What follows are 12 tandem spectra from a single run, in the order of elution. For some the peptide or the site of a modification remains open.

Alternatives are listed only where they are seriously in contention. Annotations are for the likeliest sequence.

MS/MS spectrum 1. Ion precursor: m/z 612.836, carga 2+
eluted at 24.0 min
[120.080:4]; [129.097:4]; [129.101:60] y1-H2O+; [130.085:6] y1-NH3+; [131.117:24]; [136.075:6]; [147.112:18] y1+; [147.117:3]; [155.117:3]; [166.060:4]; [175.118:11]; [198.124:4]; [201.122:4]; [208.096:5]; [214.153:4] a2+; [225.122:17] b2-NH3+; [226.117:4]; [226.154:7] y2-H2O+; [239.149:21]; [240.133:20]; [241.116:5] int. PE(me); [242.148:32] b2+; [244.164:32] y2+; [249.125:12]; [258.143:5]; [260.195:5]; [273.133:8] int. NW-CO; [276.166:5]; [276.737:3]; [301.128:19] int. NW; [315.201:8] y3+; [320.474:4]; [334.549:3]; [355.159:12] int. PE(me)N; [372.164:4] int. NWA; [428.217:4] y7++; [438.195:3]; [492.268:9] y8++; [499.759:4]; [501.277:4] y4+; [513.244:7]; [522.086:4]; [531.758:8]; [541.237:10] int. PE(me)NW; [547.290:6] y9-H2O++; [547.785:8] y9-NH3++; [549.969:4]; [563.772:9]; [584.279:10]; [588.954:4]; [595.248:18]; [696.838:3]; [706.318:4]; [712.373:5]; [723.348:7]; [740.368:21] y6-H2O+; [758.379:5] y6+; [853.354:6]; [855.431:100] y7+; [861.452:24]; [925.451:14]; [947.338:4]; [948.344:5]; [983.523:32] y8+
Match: IQKPE(me)NWAPK
Chance of being right: 0.85
Other possibilities: something unlisted 0.15
Theoretical neutral mass: 1223.6663 Da; Protein's organism: Flavobacterium johnsoniae

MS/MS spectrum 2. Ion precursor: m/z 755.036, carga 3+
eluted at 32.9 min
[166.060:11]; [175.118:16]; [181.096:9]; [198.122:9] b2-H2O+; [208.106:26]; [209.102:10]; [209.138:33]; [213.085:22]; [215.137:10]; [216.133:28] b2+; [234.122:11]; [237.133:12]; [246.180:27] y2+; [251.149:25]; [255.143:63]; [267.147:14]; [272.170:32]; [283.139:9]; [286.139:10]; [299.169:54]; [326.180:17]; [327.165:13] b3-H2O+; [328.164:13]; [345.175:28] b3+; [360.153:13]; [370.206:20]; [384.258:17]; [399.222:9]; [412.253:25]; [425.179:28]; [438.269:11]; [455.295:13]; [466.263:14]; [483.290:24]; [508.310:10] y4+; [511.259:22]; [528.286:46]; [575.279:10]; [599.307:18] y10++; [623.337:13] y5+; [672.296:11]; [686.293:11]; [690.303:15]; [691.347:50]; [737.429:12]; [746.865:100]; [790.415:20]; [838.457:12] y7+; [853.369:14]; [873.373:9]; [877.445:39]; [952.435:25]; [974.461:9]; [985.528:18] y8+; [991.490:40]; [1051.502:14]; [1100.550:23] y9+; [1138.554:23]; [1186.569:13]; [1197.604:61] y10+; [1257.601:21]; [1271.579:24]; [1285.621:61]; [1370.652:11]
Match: SKELTSN(deam)GTFPDFSKDYVVK
Chance of being right: 0.90
Other possibilities: none close
Theoretical neutral mass: 2262.1056 Da; Protein's organism: Flavobacterium johnsoniae

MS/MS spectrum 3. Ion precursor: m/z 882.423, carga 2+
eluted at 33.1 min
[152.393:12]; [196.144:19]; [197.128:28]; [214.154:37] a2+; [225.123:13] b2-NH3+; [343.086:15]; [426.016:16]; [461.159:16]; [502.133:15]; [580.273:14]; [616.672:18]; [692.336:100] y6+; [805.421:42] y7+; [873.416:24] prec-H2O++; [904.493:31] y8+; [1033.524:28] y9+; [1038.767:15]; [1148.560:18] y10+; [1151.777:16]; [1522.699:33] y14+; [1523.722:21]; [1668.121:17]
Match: QIDGTTDEVLP(ox)M(ox)GSIR
Chance of being right: 0.35
Other possibilities: something unlisted 0.65

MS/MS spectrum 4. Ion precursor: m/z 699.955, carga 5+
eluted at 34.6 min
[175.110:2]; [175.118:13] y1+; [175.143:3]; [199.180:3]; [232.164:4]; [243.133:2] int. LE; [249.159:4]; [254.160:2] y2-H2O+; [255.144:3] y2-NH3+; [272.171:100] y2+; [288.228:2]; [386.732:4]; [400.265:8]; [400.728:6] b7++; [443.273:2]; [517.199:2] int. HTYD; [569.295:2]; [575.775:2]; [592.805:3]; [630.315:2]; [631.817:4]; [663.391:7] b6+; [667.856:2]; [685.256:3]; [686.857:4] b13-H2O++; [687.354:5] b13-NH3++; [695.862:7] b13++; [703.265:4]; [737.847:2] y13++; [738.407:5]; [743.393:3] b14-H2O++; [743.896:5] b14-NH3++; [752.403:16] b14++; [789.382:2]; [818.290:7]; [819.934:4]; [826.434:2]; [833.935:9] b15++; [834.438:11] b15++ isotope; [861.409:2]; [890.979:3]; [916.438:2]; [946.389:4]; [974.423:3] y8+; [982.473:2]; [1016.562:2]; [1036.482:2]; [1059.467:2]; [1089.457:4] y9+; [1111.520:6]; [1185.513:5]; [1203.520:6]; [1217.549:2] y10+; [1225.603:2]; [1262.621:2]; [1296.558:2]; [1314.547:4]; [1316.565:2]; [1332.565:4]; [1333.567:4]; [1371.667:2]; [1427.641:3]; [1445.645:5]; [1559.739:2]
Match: KINIGHHLFGESGLYILEGSIKN(deam)GEHTYDPR
Chance of being right: 0.90
Other possibilities: none close
Theoretical neutral mass: 3494.7583 Da; Protein's organism: Flavobacterium johnsoniae

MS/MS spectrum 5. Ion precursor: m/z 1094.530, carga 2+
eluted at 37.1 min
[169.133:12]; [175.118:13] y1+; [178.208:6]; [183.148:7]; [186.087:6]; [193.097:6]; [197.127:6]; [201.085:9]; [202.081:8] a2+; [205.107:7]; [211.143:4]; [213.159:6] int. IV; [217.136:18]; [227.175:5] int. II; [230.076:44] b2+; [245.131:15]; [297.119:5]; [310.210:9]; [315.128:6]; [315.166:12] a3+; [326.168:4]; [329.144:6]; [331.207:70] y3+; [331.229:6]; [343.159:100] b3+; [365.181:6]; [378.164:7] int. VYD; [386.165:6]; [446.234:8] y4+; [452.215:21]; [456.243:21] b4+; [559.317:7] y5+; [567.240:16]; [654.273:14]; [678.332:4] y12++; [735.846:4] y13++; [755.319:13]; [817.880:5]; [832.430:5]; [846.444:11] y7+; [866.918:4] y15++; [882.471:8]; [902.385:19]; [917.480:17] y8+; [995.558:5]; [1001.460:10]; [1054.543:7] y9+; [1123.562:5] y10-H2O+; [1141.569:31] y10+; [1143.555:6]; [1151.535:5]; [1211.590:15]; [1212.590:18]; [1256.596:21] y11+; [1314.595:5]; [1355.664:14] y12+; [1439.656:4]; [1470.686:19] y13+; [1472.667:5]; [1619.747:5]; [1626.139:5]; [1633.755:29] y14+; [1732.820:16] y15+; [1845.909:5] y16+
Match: NDIIVYDVDSHAC(pam)IIDGVR
Chance of being right: 0.75
Other possibilities: something unlisted 0.25

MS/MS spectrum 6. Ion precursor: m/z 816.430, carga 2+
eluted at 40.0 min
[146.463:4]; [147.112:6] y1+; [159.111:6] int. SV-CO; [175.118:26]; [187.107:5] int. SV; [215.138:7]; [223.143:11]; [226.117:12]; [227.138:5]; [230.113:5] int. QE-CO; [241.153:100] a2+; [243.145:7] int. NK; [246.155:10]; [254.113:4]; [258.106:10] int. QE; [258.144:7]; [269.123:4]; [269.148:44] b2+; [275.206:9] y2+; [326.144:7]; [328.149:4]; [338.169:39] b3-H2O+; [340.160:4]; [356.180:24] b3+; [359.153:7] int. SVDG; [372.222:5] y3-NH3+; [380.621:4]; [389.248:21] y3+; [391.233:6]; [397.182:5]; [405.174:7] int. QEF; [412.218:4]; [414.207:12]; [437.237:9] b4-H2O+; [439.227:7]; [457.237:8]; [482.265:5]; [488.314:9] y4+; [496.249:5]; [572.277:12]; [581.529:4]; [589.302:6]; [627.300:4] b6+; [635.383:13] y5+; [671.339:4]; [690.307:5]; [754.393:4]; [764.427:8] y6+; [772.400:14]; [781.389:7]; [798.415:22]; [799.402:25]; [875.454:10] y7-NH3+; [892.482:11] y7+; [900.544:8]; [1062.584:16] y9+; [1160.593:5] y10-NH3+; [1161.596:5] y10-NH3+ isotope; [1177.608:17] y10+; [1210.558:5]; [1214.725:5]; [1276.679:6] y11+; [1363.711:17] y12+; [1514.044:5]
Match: (+26)-ELSVDGIQEFVNKK
Chance of being right: 0.90
Other possibilities: none close
Theoretical neutral mass: 1630.8566 Da; Protein's organism: Flavobacterium johnsoniae

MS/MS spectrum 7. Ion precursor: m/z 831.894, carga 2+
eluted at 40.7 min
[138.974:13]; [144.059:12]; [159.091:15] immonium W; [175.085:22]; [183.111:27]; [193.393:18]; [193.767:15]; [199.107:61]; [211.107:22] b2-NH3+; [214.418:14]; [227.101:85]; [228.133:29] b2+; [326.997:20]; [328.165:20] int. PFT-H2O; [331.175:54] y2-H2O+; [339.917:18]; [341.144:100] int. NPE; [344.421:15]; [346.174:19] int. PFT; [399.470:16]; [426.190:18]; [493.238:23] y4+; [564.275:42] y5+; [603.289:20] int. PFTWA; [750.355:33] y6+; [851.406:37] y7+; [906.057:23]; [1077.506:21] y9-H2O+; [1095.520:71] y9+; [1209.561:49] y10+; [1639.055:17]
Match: LNPENPFTWASGW(ox)K
Chance of being right: 0.70
Other possibilities: something unlisted 0.30

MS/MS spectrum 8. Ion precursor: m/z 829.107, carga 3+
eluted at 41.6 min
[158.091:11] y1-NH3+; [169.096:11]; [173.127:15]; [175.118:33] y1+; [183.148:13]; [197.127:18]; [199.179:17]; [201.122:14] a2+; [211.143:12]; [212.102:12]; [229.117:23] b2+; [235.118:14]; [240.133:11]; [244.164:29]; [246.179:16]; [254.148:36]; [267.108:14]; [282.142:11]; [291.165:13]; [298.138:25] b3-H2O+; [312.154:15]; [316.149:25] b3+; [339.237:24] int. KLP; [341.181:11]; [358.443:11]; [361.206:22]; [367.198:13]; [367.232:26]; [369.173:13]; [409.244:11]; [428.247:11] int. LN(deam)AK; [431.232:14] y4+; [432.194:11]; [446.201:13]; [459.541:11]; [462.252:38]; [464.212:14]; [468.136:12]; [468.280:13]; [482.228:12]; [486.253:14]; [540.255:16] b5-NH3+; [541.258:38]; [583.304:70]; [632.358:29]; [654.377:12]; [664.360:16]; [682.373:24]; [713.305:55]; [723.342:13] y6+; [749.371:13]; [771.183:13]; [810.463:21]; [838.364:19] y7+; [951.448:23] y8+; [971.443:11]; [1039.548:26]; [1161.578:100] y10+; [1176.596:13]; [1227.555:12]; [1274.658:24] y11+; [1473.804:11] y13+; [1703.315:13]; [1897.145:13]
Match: LDSIQAGVLN(deam)AKLPLLDEYNAAR
Chance of being right: 0.70
Other possibilities: LDSIQ(deam)AGVLNAKLPLLDEYNAAR 0.20
Protein's organism: Flavobacterium johnsoniae

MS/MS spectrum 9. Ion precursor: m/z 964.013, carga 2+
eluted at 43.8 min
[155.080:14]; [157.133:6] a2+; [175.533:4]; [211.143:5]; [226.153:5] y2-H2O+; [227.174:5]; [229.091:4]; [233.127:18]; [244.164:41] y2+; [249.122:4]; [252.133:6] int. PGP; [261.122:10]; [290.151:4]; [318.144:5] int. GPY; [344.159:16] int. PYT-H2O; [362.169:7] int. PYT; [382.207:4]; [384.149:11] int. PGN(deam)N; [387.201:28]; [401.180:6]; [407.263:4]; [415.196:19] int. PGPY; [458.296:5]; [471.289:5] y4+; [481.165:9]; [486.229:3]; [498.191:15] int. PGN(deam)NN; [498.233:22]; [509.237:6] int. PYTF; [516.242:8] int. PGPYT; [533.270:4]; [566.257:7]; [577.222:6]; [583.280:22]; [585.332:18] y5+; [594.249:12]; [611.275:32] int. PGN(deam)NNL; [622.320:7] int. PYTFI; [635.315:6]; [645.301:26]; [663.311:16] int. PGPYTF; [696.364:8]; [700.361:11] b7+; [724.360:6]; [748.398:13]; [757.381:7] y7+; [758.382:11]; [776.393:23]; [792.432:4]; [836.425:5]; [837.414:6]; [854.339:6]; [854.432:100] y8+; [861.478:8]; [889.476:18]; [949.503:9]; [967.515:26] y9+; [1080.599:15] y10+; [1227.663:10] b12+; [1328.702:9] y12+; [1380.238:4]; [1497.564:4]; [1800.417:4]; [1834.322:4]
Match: ALPGPYTFILPGN(deam)NNLPK
Chance of being right: 0.90
Other possibilities: none close
Theoretical neutral mass: 1926.0251 Da; Protein's organism: Flavobacterium johnsoniae

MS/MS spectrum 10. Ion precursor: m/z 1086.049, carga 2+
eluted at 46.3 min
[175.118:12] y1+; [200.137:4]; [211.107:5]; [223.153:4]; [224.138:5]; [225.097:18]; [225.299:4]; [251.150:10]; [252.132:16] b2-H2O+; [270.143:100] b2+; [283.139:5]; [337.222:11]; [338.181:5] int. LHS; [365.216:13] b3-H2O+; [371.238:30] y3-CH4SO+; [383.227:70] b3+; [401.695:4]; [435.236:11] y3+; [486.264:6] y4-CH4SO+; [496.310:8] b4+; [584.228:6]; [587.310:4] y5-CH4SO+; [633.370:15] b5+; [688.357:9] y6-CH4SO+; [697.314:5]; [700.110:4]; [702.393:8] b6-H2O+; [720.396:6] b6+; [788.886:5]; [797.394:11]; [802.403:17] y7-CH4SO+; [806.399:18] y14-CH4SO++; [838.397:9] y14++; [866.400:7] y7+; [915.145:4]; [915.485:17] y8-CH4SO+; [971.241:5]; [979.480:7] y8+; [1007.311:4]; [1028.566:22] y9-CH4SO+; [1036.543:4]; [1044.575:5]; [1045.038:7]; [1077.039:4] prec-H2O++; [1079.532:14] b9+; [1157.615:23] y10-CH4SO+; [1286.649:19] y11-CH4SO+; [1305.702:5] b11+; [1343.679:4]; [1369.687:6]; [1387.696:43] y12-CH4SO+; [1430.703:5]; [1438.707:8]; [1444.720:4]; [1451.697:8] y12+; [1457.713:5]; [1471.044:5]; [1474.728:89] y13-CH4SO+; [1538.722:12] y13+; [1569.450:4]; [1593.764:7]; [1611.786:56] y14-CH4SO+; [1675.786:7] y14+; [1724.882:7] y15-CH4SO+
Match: (ac)-INLLHSTEELLNTTDLM(ox)R
Chance of being right: 0.80
Other possibilities: something unlisted 0.20

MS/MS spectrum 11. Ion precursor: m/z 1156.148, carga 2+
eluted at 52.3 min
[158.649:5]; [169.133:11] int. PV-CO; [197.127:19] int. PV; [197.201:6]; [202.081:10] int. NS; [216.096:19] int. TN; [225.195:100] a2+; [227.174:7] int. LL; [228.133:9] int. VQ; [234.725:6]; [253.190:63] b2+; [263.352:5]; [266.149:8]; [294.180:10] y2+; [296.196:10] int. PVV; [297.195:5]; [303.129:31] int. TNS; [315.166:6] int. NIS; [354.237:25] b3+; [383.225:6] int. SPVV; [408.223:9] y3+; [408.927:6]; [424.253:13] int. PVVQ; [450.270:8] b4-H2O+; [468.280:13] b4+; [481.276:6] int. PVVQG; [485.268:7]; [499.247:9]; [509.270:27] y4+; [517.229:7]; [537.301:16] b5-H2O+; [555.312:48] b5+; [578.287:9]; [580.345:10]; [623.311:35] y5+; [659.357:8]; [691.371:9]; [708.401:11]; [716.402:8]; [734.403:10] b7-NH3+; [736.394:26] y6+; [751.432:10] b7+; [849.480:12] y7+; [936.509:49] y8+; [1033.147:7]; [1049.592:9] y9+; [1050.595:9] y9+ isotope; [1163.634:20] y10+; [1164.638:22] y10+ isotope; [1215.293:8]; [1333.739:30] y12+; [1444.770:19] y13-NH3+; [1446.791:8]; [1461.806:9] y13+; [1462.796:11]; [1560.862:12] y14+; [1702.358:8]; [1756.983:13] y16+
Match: (+26)-IITNSPVVQGINISLLNTNFK
Chance of being right: 0.85
Other possibilities: something unlisted 0.15
Theoretical neutral mass: 2310.2947 Da; Protein's organism: Flavobacterium johnsoniae

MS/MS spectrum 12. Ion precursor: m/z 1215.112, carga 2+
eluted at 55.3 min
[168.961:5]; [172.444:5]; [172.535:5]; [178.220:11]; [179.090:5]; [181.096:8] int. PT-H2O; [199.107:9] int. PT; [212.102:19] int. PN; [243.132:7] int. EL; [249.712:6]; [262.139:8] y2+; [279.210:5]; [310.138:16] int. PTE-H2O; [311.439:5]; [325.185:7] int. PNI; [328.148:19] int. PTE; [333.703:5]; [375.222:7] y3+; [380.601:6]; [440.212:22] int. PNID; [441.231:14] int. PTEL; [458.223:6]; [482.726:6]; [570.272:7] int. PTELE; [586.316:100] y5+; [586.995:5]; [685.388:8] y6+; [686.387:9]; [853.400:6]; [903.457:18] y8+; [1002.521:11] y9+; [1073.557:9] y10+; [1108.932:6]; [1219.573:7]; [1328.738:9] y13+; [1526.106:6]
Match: GMPTELETEIAALAVSMVPNIDK
Chance of being right: 0.90
Other possibilities: none close
Theoretical neutral mass: 2428.2229 Da; Protein's organism: Flavobacterium johnsoniae; Peptide ends: one end was not made by the enzyme

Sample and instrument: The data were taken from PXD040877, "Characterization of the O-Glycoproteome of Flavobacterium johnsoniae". Sample from Flavobacterium johnsoniae UW101. Sample details: strain: UW101; material: soluble fraction; extract: SDS-PAGE gel bands, trypsin digest. The digesting enzyme was trypsin. Acquisition was done on Orbitrap Fusion Lumos.